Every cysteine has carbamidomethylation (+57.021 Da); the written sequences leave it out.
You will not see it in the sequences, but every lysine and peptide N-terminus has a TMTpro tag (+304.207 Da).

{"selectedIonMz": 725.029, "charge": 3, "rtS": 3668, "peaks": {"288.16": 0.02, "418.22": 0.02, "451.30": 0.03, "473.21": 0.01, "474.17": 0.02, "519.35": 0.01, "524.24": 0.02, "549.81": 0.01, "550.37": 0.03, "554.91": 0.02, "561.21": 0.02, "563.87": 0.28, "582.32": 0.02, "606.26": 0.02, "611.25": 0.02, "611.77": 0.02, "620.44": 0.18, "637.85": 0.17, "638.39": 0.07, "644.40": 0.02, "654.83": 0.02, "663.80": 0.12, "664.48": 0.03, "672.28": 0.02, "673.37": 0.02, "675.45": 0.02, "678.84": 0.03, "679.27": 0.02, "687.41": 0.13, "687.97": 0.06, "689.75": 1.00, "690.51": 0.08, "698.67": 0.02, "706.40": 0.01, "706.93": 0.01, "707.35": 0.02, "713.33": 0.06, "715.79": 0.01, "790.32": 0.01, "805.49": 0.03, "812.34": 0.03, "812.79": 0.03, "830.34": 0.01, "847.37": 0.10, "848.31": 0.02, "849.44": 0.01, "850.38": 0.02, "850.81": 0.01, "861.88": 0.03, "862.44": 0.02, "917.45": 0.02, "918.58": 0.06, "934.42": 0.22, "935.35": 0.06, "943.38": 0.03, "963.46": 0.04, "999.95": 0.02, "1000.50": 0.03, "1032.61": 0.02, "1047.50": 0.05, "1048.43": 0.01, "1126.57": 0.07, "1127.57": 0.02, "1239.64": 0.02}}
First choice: ITGDGTNYISGDNSGEIR (0.99)
Elemental formula: C84[13C]7H146N24[15N]2O35; Intensity explained: 38%; Bonds covered: 9 of 17; Protein's organism: Streptomyces formicae; Measured neutral mass: 2172.065 Da; Residues the ladder does not order: T2-G5, T6-N7, G11-S14, G15-E16
Matched peaks: 288.16 y2, 418.22 b1, 524.24 y10++, 563.87 b8++, 606.26 y11++, 620.44 b9++, 663.80 b10++, 713.33 y13++, 847.37 y8, 848.31 y8 isotope, 850.38 b14++, 934.42 y9, 935.35 y9 isotope, 943.38 b16++, 963.46 b7, 999.95 b17++, 1047.50 y10, 1048.43 y10 isotope, 1126.57 b8, 1127.57 b8 isotope, 1239.64 b9

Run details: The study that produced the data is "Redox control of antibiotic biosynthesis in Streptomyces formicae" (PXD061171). This one is from Streptomyces formicae. The sample: material: whole-cell biomass; medium: SFM agar; time: 5 days growth. Protease used: trypsin. Instrument: Orbitrap Eclipse; fragmentation: CID. MS2 resolution: low (0.5 m/z tolerance).